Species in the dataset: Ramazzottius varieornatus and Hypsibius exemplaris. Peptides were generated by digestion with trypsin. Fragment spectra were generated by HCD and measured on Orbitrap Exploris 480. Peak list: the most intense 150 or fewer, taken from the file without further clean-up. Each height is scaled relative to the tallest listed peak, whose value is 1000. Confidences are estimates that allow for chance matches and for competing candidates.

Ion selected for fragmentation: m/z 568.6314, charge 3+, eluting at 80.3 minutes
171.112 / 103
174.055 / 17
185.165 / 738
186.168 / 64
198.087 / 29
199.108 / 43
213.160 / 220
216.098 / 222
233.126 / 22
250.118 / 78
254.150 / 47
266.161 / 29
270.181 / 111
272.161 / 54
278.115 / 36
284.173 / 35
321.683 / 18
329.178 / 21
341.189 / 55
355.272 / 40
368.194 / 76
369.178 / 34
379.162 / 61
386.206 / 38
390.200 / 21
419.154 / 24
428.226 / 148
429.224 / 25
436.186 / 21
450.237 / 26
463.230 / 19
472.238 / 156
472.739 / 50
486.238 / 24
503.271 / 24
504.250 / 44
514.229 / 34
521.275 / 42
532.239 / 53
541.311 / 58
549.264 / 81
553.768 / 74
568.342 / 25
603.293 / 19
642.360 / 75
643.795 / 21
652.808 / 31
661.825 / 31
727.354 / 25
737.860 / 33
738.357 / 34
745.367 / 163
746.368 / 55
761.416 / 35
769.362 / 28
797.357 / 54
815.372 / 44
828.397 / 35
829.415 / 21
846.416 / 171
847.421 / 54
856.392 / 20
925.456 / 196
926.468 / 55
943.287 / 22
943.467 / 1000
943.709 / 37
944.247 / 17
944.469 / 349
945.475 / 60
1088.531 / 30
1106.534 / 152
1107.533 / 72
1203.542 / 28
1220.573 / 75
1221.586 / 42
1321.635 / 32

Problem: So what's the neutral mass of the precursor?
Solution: Evaluating 3 × (m/z − 1.00728) gives 1702.872 Da.

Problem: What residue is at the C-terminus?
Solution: It is lysine (K).

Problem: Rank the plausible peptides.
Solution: LVGLTNYPTCTISGHK
Assignment confidence: secure
Alternative assignments: none

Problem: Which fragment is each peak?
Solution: 943.467 = y9, 185.165 = a2, 944.469 = y9 isotope, 216.098 = int(TN), 213.160 = b2, 925.456 = y9-18, 846.416 = y8, 745.367 = y7, 472.238 = y9^2+, 1106.534 = y10, 428.226 = y4, 270.181 = b3, 171.112 = int(GL), 250.118 = int(NY-28), 642.360 = y6, 1220.573 = y11, 553.768 = y10^2+, 1107.533 = y10 isotope, 186.168 = a2 isotope, 379.162 = int(TNY), 945.475 = y9 2nd isotope, 541.311 = y5, 926.468 = y9-18 isotope, 341.189 = y3, 746.368 = y7 isotope, 272.161 = int(GLT), 847.421 = y8 isotope, 472.739 = y9^2+ isotope, 254.150 = int(GLT-18), 199.108 = int(PT), 1221.586 = y11 isotope, 386.206 = int(GLTN), 278.115 = int(NY), 828.397 = y8-18, 761.416 = b7, 284.173 = y2, 738.357 = y14-17^2+ isotope, 737.860 = y14-17^2+, 1321.635 = y12, 652.808 = y12-17^2+, 1088.531 = y10-18, 266.161 = y2-18, 198.087 = int(TN-18), 1203.542 = y11-17, 727.354 = y7-18, 463.230 = y9-18^2+, 321.683 = y6^2+

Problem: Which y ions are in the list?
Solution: y2, y3, y4, y5, y6, y7, y8, y9, y10, y11 and y12.

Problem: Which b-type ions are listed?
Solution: b2, b3 and b7.

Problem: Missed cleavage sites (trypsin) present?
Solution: None present.

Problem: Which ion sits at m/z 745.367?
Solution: The signal at m/z 745.367 corresponds to y7, namely the last 7 residues (CTISGHK), charge 1+.